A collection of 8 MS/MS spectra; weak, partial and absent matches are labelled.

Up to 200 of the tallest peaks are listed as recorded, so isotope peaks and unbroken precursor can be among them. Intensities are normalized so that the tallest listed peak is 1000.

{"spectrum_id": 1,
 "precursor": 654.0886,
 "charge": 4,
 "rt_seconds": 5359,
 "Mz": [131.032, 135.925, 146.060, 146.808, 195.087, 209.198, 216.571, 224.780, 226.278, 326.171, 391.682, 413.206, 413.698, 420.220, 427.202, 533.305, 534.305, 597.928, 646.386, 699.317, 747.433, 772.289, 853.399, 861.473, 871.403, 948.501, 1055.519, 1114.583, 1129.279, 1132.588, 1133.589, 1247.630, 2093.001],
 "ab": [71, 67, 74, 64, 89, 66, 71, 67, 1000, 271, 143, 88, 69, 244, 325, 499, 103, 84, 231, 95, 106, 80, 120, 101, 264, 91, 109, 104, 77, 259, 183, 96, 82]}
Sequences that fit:
#1 GHTNW[+3.9949]VTAIATPLDPSSNTLLSASR (confidence 0.85)
Mods: oxidation to kynurenine on W5; Precursor error: +2.2 ppm; Backbone bonds with an ion: 12 of 24; Protein: Small ribosomal subunit protein RACK1 (GBLP, P25387); Protein positions: 13-37; Measured neutral mass: 2612.325 Da
Identified fragments:
195.09 b2
326.17 int(PLD)
391.68 b7-H2O 2+
420.22 y4
427.20 b8-H2O 2+
533.31 y5
534.31 y5 13C
646.39 y6
699.32 b6
747.43 y7
853.40 b8-H2O
861.47 y8
871.40 b8
948.50 y9
1055.52 b10
1114.58 y11-H2O
1132.59 y11
1133.59 y11 13C
1247.63 y12

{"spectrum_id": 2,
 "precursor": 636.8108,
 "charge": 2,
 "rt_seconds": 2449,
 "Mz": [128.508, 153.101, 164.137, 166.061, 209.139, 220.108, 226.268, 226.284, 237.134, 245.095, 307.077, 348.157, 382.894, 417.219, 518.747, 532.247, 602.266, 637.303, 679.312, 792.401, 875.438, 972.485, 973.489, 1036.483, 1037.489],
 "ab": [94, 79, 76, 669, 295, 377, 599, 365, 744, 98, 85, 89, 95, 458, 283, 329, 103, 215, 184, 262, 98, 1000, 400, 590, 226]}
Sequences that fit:
#1 VHPM[+15.9949]LFN[+0.9840]GANR (confidence 0.95)
Mods: oxidation on M4 and deamidation on N7; Precursor error: -0.8 ppm; Backbone bonds with an ion: 5 of 10; Protein: Uncharacterized protein (CHLRE_08g368500v5, A8J450); Protein positions: 105-115; Measured neutral mass: 1271.607 Da
Identified fragments:
209.14 a2
237.13 b2
245.10 int(PM[+15.9949])
417.22 y4
518.75 y9 2+
532.25 y5
679.31 y6
792.40 y7
875.44 y8-CH4SO
972.49 y9-CH4SO
973.49 y9-CH4SO 13C
1036.48 y9
1037.49 y9 13C

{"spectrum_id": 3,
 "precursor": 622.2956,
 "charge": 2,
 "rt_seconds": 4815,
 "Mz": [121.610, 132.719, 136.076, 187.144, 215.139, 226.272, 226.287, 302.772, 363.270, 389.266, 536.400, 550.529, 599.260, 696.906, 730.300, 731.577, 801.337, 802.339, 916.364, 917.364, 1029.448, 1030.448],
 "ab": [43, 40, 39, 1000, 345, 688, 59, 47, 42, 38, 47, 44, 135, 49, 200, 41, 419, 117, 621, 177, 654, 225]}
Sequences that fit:
#1 TLLDAMC[+57.0215]TYR (confidence 0.99)
Mods: carbamidomethylation on C7; Precursor error: +2.4 ppm; Backbone bonds with an ion: 5 of 9; Measured neutral mass: 1242.577 Da
Identified fragments:
136.08 immonium Y
187.14 a2
215.14 b2
599.26 y4
730.30 y5
801.34 y6
802.34 y6 13C
916.36 y7
917.36 y7 13C
1029.45 y8
1030.45 y8 13C

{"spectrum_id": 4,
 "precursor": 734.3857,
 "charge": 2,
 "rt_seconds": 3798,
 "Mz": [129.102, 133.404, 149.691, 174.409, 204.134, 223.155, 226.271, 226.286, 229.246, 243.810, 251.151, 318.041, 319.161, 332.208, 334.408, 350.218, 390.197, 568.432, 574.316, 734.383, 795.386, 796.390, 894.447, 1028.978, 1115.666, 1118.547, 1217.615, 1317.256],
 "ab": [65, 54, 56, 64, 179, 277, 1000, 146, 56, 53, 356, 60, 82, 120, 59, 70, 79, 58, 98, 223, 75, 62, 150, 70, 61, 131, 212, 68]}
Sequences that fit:
#1 HLVC[+57.0215]N[+0.9840]GLVLAADGK (confidence 0.90)
Mods: carbamidomethylation on C4 and deamidation on N5; Precursor error: +1.2 ppm; Backbone bonds with an ion: 7 of 13; Protein: isoleucine--tRNA ligase (CHLRE_16g651750v5, A8J9F3); Protein positions: 610-623; Measured neutral mass: 1466.757 Da
Identified fragments:
129.10 y1-H2O
204.13 y2
223.16 a2
251.15 b2
319.16 y3
332.21 b3-H2O
350.22 b3
390.20 y4
574.32 y6
734.38 precursor 2+
795.39 b7
796.39 b7 13C
894.45 b8
1118.55 y11
1217.62 y12

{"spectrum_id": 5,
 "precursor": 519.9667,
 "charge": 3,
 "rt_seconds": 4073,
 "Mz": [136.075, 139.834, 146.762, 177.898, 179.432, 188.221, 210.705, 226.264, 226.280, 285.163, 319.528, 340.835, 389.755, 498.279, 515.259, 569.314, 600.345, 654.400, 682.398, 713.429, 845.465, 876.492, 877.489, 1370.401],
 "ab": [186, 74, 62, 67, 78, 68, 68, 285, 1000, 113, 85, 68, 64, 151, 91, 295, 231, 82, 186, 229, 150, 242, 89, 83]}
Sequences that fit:
#1 RVNQAIYLLT[-18.0106]TGAR (confidence 0.20)
#2 RVNQAIYLLTT[-18.0106]GAR (confidence 0.20)
The fragments leave the site open.
Measured neutral mass: 1556.878 Da
Identified fragments for the leading candidate:
136.08 immonium Y
285.16 b5 2+
498.28 b4
569.31 b5
600.35 y6
654.40 a6
682.40 b6
713.43 y7
845.47 b7
876.49 y8
877.49 y8 13C

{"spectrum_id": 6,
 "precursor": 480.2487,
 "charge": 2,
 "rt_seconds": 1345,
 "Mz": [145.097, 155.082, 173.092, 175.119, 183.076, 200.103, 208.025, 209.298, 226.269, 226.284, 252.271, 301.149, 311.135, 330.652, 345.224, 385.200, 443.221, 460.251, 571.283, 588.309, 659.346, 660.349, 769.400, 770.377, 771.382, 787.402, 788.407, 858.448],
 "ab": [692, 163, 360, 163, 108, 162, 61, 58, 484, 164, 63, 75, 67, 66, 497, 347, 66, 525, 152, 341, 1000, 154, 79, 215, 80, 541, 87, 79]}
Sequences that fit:
#1 TAQAQN[+0.9840]GLR (confidence 0.99)
Mods: deamidation on N6; Precursor error: -0.4 ppm; Backbone bonds with an ion: 7 of 8; Protein: Signal recognition particle subunit SRP68 (CHLRE_06g267100v5, A0A2K3DN40); Protein positions: 31-39; Measured neutral mass: 958.483 Da
Identified fragments:
145.10 a2
155.08 b2-H2O
173.09 b2
175.12 y1
200.10 int(AQ)
301.15 b3
345.22 y3
443.22 y4-NH3
460.25 y4
571.28 y5-NH3
588.31 y5
659.35 y6
660.35 y6 13C
770.38 y7-NH3
771.38 y7-NH3 13C
787.40 y7
788.41 y7 13C
858.45 y8

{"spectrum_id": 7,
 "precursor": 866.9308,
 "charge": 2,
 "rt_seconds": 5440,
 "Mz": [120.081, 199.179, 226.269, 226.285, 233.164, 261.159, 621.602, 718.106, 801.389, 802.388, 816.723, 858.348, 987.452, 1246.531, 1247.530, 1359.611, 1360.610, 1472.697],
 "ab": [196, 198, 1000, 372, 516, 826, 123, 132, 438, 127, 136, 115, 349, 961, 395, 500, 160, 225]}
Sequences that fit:
#1 FIILGSDAN[+0.9840]NYYVSR (confidence 0.85)
Mods: deamidation on N9; Precursor error: +0.1 ppm; Backbone bonds with an ion: 5 of 14; Protein: TROVE domain-containing protein (CHLRE_17g726850v5, A0A2K3CQP7); Protein positions: 55-69; Measured neutral mass: 1731.847 Da
Identified fragments:
120.08 immonium F
233.16 a2
261.16 b2
801.39 y6
802.39 y6 13C
987.45 y8
1246.53 y11
1247.53 y11 13C
1359.61 y12
1360.61 y12 13C
1472.70 y13

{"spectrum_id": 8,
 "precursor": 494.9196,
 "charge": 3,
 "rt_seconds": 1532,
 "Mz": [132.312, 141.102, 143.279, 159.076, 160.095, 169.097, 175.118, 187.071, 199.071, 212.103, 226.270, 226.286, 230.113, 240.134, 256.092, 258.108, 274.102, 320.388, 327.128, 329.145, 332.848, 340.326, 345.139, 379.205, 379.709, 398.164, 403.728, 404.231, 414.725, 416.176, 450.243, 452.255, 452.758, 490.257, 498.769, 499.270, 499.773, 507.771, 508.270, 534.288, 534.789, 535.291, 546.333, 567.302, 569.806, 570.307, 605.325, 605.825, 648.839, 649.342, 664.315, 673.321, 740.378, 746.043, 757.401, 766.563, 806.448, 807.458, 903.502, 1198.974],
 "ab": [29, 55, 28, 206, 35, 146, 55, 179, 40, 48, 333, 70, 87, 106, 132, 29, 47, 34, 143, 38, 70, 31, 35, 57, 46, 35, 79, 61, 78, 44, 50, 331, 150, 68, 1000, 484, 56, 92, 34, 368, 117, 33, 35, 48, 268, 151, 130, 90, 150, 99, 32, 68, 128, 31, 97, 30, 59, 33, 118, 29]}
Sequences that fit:
#1 DASAAAPAAPSGGR[+14.0157]GGR (confidence 0.80)
Measured neutral mass: 1481.737 Da
Identified fragments:
141.10 int(AP-CO)
159.08 a2
169.10 int(AP)
175.12 y1
187.07 b2
212.10 int(ASA-H2O)
230.11 int(ASA)
240.13 int(AAP)
256.09 b3-H2O
274.10 b3
327.13 b4-H2O
345.14 b4
379.21 y8 2+
379.71 y8 2+ 13C
398.16 b5-H2O
414.73 y9 2+
416.18 b5
450.24 y10 2+
490.26 y11-NH3 2+
498.77 y11 2+
499.27 y11 2+ 13C
499.77 y11 2+ 13C2
534.29 y12 2+
534.79 y12 2+ 13C
535.29 y12 2+ 13C2
569.81 y13 2+
570.31 y13 2+ 13C
605.33 y14 2+
605.83 y14 2+ 13C
648.84 y15 2+
649.34 y15 2+ 13C
740.38 y8-NH3
757.40 y8

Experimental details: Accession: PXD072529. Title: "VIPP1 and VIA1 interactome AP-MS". Organisms in this study: Synechocystis sp. PCC 6803 and Chlamydomonas reinhardtii. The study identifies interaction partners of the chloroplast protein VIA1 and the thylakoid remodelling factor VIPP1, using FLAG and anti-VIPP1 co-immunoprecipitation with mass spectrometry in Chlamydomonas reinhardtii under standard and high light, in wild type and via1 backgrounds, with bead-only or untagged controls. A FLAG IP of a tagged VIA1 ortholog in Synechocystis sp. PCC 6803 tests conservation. Proteins were subjected to digestion with trypsin. Which fragmentation method? HCD.